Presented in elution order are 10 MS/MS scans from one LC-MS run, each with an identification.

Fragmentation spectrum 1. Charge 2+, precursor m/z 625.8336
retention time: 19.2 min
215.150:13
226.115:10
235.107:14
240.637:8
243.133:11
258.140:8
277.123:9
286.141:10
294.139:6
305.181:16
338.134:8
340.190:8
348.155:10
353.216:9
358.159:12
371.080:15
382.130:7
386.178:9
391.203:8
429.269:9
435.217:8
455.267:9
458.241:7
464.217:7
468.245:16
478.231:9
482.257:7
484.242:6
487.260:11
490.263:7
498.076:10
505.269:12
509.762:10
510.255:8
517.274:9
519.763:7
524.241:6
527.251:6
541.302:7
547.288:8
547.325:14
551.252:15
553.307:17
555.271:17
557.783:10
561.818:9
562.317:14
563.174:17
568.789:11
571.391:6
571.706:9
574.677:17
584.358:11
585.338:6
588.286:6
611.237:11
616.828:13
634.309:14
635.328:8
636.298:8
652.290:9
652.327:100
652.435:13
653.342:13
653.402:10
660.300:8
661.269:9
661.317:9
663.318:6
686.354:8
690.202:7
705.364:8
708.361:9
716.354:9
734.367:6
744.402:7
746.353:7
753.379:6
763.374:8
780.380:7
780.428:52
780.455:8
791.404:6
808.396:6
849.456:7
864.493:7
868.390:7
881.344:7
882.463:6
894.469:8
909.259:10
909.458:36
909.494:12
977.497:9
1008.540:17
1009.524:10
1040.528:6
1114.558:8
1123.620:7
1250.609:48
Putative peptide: ELVEKPSYSAK 99%
Calculated mass: 1249.6554 Da
Explained intensity: 28%
Observed mass: 1249.653 Da
Peak labels: 305.181 -> y3, 468.245 -> y4, 555.271 -> y5, 652.327 -> y6, 780.428 -> y7, 909.458 -> y8, 1008.540 -> y9, 243.133 -> b2, 634.309 -> y6-H2O, 340.190 -> b6-NH3 2+, 616.828 -> precursor-H2O 2+, 338.134 -> internal SYS, 348.155 -> internal PSY

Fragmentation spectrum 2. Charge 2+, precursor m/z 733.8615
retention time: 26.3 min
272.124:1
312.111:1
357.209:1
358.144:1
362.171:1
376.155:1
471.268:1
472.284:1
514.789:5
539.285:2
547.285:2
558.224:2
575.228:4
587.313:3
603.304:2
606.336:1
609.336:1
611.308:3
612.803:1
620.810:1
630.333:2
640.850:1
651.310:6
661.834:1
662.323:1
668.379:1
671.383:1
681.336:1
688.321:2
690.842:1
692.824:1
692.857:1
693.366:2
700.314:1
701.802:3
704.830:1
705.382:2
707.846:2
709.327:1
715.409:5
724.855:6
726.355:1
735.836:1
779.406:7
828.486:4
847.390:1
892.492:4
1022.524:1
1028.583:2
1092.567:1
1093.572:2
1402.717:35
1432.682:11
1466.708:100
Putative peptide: SGTEAELKDM[Oxidation]ITR 90%
Calculated mass: 1465.7083 Da
Explained intensity: 60%
Observed mass: 1465.708 Da
Peak labels: 651.310 -> y5, 779.406 -> y6, 892.492 -> y7, 1092.567 -> y9, 611.308 -> y10 2+, 661.834 -> y11 2+, 575.228 -> b6, 688.321 -> b7, 472.284 -> y4-CH4SO, 587.313 -> y5-CH4SO, 715.409 -> y6-CH4SO, 828.486 -> y7-CH4SO, 681.336 -> y12-H2O 2+, 724.855 -> precursor-H2O 2+, 1466.708 -> precursor

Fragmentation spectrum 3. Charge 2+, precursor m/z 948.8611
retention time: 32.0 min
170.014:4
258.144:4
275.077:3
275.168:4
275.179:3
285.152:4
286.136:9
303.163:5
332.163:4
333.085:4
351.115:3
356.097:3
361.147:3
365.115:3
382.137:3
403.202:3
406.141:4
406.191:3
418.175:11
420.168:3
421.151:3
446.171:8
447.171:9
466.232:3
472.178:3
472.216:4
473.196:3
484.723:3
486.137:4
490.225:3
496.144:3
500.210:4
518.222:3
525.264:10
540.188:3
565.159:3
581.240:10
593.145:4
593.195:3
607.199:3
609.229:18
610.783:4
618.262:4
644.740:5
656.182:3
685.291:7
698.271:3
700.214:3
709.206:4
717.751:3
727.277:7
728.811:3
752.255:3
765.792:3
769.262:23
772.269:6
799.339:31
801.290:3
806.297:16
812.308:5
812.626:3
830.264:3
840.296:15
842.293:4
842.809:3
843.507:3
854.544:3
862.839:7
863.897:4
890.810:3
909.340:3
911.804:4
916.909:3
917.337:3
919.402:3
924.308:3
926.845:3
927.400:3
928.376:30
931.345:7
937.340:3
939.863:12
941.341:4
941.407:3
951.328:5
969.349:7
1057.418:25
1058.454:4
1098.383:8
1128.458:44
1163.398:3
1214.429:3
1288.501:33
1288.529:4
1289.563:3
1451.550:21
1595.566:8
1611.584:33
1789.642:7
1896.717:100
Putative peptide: GDLC[Carbamidomethyl]YC[Carbamidomethyl]AEENC[Carbamidomethyl]SYQK 99%
Calculated mass: 1895.7124 Da
Explained intensity: 67%
Observed mass: 1895.708 Da
Peak labels: 275.168 -> y2, 525.264 -> y4, 685.291 -> y5, 799.339 -> y6, 928.376 -> y7, 1057.418 -> y8, 1128.458 -> y9, 1288.501 -> y10, 644.740 -> y10 2+, 1451.550 -> y11, 1611.584 -> y12, 806.297 -> y12 2+, 862.839 -> y13 2+, 286.136 -> b3, 446.171 -> b4, 609.229 -> b5, 769.262 -> b6, 840.296 -> b7, 969.349 -> b8, 1098.383 -> b9, 951.328 -> b8-H2O, 258.144 -> a3, 418.175 -> a4, 581.240 -> a5, 812.308 -> a7, 941.341 -> a8, 939.863 -> precursor-H2O 2+, 1896.717 -> precursor, 275.077 -> internal NC[Carbamidomethyl]

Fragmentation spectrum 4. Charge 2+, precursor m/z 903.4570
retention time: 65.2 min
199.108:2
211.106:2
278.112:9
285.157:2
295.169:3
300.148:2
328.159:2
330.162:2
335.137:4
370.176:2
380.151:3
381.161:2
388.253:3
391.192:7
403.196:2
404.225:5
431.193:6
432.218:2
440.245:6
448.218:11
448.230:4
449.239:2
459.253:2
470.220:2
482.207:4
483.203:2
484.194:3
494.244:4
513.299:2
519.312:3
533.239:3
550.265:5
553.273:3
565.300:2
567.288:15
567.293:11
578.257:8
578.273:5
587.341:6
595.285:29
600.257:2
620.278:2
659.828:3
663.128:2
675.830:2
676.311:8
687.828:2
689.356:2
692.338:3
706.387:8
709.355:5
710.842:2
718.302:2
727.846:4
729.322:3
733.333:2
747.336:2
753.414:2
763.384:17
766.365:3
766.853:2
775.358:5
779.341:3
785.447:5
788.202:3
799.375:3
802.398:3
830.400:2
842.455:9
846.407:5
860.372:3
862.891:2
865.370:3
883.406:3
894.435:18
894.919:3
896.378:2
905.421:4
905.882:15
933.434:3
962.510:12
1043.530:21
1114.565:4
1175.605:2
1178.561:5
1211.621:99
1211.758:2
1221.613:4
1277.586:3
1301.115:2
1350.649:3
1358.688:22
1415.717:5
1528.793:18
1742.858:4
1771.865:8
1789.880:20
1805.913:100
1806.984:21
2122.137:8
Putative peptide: YNLGFPASNGPTPETLK 99%
Calculated mass: 1804.8996 Da
Explained intensity: 41%
Observed mass: 1804.899 Da
Peak labels: 587.341 -> y5, 785.447 -> y7, 842.455 -> y8, 1043.530 -> y10, 1114.565 -> y11, 1211.621 -> y12, 1358.688 -> y13, 1415.717 -> y14, 1528.793 -> y15, 278.112 -> b2, 391.192 -> b3, 448.218 -> b4, 595.285 -> b5, 692.338 -> b6, 763.384 -> b7, 431.193 -> b4-NH3, 578.257 -> b5-NH3, 567.288 -> a5, 199.108 -> internal PT, 285.157 -> internal NLG, 403.196 -> internal FPAS

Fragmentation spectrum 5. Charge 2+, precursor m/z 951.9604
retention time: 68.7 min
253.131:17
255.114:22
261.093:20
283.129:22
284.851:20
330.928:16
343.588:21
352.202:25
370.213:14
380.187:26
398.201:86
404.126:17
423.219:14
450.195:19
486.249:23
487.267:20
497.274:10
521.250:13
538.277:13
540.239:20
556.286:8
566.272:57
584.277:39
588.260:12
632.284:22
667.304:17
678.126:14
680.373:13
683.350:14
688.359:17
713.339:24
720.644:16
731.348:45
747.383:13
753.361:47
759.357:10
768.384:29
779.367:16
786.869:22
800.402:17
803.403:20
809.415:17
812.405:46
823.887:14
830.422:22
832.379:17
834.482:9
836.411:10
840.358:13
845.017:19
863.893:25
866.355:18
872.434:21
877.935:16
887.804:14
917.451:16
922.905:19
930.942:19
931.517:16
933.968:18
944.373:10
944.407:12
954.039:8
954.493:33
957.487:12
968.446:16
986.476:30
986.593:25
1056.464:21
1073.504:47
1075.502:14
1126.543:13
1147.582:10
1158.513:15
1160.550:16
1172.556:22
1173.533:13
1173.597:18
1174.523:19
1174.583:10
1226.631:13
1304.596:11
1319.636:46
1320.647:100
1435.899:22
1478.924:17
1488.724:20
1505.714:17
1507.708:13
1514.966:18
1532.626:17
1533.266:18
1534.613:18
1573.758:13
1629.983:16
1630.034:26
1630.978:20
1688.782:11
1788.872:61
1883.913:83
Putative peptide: GGPSVWFVSNIDGTHMAK 99%
Calculated mass: 1901.9094 Da
Explained intensity: 33%
Observed mass: 1901.906 Da
Peak labels: 486.249 -> y4, 759.357 -> y7, 872.434 -> y8, 986.476 -> y9, 1073.504 -> y10, 1172.556 -> y11, 1319.636 -> y12, 1505.714 -> y13, 753.361 -> y13 2+, 1788.872 -> y16, 398.201 -> b5, 584.277 -> b6, 731.348 -> b7, 830.422 -> b8, 917.451 -> b9, 968.446 -> y9-H2O, 1056.464 -> y10-NH3, 380.187 -> b5-H2O, 566.272 -> b6-H2O, 713.339 -> b7-H2O, 812.405 -> b8-H2O, 556.286 -> a6

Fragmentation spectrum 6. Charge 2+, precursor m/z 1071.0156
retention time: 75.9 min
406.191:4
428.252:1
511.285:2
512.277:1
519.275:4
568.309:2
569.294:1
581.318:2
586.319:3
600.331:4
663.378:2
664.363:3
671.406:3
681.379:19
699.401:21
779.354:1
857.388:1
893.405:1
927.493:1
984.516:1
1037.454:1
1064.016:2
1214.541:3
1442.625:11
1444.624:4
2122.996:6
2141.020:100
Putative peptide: VTLNTGLPMGTYC[Carbamidomethyl]DVISGDK 90%
Calculated mass: 2140.0180 Da
Explained intensity: 80%
Observed mass: 2140.017 Da
Peak labels: 406.191 -> y4, 519.275 -> y5, 893.405 -> y8, 1214.541 -> y11, 1442.625 -> y13, 857.388 -> y16 2+, 428.252 -> b4, 586.319 -> b6, 699.401 -> b7, 927.493 -> b9, 984.516 -> b10, 600.331 -> y6-H2O, 511.285 -> b5-H2O, 512.277 -> b5-NH3, 568.309 -> b6-H2O, 569.294 -> b6-NH3, 671.406 -> a7, 2141.020 -> precursor

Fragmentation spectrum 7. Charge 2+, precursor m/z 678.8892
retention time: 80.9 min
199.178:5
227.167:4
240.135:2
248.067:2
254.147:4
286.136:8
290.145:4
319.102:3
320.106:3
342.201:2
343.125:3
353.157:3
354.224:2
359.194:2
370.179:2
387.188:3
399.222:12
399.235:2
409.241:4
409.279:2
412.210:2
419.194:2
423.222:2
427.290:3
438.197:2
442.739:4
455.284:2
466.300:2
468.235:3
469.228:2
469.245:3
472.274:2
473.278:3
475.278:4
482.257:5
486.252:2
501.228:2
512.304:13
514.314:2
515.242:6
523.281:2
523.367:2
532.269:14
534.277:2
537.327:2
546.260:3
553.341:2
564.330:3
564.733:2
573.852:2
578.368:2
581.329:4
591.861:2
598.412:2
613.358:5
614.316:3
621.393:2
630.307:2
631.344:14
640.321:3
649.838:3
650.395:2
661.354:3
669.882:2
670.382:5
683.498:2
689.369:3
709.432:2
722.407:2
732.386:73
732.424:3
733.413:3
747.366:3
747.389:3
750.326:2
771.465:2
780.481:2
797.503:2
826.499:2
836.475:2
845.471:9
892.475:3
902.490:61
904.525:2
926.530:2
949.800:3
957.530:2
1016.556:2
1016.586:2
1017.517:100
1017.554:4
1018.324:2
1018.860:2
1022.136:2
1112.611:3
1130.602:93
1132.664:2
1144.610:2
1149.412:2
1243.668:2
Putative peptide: LIIDGLTVLEDR 99%
Calculated mass: 1355.7660 Da
Explained intensity: 69%
Observed mass: 1355.764 Da
Peak labels: 290.145 -> y2, 532.269 -> y4, 631.344 -> y5, 732.386 -> y6, 845.471 -> y7, 902.490 -> y8, 1017.517 -> y9, 1130.602 -> y10, 455.284 -> b4, 512.304 -> b5, 515.242 -> y4-NH3, 614.316 -> y5-NH3, 442.739 -> y8-H2O 2+, 199.178 -> a2, 427.290 -> a4, 669.882 -> precursor-H2O 2+, 670.382 -> precursor-NH3 2+, 286.136 -> internal IDG, 342.201 -> internal IID, 387.188 -> internal DGLT, 399.222 -> internal IIDG

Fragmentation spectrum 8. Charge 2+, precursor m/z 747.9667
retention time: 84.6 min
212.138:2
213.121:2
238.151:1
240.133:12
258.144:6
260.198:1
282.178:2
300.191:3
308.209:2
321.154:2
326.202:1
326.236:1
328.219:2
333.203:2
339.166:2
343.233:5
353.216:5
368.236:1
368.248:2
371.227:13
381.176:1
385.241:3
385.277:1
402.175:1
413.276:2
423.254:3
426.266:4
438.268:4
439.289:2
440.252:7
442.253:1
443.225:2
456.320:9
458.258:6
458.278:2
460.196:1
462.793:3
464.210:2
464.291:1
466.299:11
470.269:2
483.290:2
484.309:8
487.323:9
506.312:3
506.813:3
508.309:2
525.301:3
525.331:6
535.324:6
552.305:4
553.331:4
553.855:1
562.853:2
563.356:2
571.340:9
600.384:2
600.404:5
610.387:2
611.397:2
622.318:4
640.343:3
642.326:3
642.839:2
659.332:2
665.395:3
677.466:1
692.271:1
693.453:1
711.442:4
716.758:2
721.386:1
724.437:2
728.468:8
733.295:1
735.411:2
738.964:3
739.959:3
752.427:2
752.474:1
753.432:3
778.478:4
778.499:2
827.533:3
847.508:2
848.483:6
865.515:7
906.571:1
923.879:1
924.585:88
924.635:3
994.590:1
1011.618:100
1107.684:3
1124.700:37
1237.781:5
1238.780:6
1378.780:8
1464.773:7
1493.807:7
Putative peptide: ASVLLSPVQLNLLK 99%
Calculated mass: 1493.9181 Da
Explained intensity: 68%
Observed mass: 1493.919 Da
Peak labels: 260.198 -> y2, 487.323 -> y4, 600.404 -> y5, 728.468 -> y6, 827.533 -> y7, 924.585 -> y8, 462.793 -> y8 2+, 1011.618 -> y9, 506.312 -> y9 2+, 1124.700 -> y10, 562.853 -> y10 2+, 1237.781 -> y11, 258.144 -> b3, 371.227 -> b4, 484.309 -> b5, 571.340 -> b6, 711.442 -> y6-NH3, 994.590 -> y9-NH3, 1107.684 -> y10-NH3, 553.855 -> y10-H2O 2+, 610.387 -> y11-H2O 2+, 240.133 -> b3-H2O, 353.216 -> b4-H2O, 466.299 -> b5-H2O, 553.331 -> b6-H2O, 343.233 -> a4, 738.964 -> precursor-H2O 2+, 282.178 -> internal SVL-H2O, 300.191 -> internal SVL, 413.276 -> internal SVLL, 438.268 -> internal PVQL, 665.395 -> internal PVQLNL, 506.813 -> y9 2+ isotope, 1238.780 -> y11 isotope

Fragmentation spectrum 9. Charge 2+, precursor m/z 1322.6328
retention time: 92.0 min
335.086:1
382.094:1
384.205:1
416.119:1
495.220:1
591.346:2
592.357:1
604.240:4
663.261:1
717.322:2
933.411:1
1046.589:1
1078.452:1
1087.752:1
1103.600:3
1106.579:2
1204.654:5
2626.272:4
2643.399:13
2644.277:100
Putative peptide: DGC[Carbamidomethyl]TAVIDTGSSYITGPASSISILMK 90%
Calculated mass: 2643.2772 Da
Explained intensity: 81%
Observed mass: 2643.251 Da
Peak labels: 591.346 -> y5, 1046.589 -> y10, 1103.600 -> y11, 1204.654 -> y12, 604.240 -> b6, 717.322 -> b7, 933.411 -> b9, 416.119 -> b4-H2O, 2644.277 -> precursor

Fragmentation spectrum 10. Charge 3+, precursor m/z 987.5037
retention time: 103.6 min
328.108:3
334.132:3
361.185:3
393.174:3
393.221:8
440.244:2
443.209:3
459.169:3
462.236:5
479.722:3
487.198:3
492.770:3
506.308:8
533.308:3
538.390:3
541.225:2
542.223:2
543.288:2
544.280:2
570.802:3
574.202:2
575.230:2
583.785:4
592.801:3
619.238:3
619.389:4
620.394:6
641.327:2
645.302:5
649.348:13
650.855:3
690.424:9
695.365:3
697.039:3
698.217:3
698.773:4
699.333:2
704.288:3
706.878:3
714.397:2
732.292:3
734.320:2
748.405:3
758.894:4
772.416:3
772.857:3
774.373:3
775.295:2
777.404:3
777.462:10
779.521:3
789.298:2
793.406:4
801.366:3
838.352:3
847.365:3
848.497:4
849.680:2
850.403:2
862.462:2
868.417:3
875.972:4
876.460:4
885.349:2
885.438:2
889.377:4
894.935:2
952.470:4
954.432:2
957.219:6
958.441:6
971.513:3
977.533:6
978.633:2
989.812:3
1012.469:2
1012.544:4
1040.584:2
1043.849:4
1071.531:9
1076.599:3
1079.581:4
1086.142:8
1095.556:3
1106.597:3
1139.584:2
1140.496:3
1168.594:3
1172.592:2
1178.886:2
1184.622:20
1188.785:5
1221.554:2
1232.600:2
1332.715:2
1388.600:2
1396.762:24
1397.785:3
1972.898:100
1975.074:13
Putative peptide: LINC[Carbamidomethyl]PSC[Carbamidomethyl]IIILVVDEDEEASALLFAR 90%
Calculated mass: 2959.5035 Da
Explained intensity: 24%
Observed mass: 2959.489 Da
Peak labels: 393.221 -> y3, 506.308 -> y4, 619.389 -> y5, 690.424 -> y6, 777.462 -> y7, 848.497 -> y8, 977.533 -> y9, 1106.597 -> y10, 958.441 -> b8, 1071.531 -> b9, 1184.622 -> b10, 1396.762 -> b12, 774.373 -> y14-NH3 2+, 443.209 -> internal VVDE, 459.169 -> internal VDED

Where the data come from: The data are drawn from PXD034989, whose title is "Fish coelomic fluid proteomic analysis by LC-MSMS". Proteolysis: trypsin. Mass spectrometer used: timsTOF Pro.